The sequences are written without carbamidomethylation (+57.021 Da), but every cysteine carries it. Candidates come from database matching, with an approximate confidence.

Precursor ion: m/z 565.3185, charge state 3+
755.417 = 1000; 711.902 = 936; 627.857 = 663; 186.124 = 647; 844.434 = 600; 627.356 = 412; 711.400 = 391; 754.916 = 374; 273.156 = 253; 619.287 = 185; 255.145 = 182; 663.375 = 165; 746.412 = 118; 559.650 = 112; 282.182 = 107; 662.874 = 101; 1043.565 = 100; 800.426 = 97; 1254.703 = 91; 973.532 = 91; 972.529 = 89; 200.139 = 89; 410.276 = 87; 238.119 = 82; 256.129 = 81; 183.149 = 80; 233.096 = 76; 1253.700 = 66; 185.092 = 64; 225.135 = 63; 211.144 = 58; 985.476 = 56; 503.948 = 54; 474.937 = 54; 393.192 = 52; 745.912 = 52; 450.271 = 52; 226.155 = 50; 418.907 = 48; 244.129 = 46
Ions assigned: {"393.192": "y3 +SMR", "619.287": "y5 +PE", "844.434": "y7 +PK", "972.529": "y8 +K", "1043.565": "y9 +A", "1253.700": "y11 +PI", "627.356": "y11++", "662.874": "y12++ +A", "711.400": "y13++ +P", "754.916": "y14++ +S", "186.124": "b2 +GK", "273.156": "b3 +S", "745.912": "y14-H2O++", "255.145": "b3-H2O", "256.129": "b3-NH3", "183.149": "internal PI-CO", "185.092": "internal SP", "200.139": "internal AK", "211.144": "internal PI", "226.155": "internal KP", "282.182": "internal API", "410.276": "internal PIAK", "450.271": "internal PAPIA", "973.532": "y8 iso1", "1254.703": "y11 iso1"}
Putative peptide: GKSPAPIAKPKPESMR, probability 99%
Modifications: none
Chemical formula: C74H128N22O21S
Precursor mass error: -0.5 ppm
Matched intensity: 55%
Backbone bonds with an ion: 9 of 15
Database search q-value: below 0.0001
From protein: Adenylyl cyclase-associated protein (CTHT_0034130, G0S645)
Protein positions: 358-373
Order not fixed by the main ion series: G1-K2, P6-I7, P10-K11, P12-E13, S14-R16

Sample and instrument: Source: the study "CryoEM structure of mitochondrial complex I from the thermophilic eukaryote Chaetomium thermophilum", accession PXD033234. The origin of the sample is Thermochaetoides thermophila. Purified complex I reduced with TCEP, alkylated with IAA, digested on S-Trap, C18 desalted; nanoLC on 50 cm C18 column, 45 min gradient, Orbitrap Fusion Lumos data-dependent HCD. Sample details: material: purified mitochondrial complex I. The digesting enzyme was trypsin. Instrument: Orbitrap Fusion Lumos, HCD.